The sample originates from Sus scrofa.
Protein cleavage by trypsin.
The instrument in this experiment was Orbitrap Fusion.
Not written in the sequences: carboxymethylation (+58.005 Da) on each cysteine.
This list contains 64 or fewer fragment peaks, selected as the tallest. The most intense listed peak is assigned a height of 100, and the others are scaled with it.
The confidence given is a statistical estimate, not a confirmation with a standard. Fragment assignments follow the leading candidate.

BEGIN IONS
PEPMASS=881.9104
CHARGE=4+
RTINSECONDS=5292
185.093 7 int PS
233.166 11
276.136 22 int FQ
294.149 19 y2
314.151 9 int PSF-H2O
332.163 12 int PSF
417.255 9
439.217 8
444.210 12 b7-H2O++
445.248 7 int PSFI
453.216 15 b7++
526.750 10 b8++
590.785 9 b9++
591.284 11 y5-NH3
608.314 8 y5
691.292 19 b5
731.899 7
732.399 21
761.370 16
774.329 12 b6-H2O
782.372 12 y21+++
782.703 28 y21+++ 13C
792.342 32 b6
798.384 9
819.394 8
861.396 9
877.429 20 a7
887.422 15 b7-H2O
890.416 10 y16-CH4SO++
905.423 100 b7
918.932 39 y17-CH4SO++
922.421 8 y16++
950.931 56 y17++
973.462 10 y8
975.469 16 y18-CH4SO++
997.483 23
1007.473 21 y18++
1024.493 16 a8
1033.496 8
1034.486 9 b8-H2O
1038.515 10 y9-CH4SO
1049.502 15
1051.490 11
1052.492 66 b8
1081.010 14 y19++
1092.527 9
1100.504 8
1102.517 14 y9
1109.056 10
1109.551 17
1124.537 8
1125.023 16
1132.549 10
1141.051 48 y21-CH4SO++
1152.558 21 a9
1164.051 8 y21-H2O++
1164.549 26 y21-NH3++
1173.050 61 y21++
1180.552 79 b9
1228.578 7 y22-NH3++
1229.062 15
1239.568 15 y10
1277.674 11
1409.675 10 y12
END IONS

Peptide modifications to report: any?
The answer is yes: oxidation on M15 and oxidation on M29.

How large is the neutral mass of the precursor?
3523.612 Da [(m/z − 1.00728) × 4].

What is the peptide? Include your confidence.
FRCPETLFQPSFIGM(ox)ESAGIHETTYNSIM(ox)K
P(correct): 0.99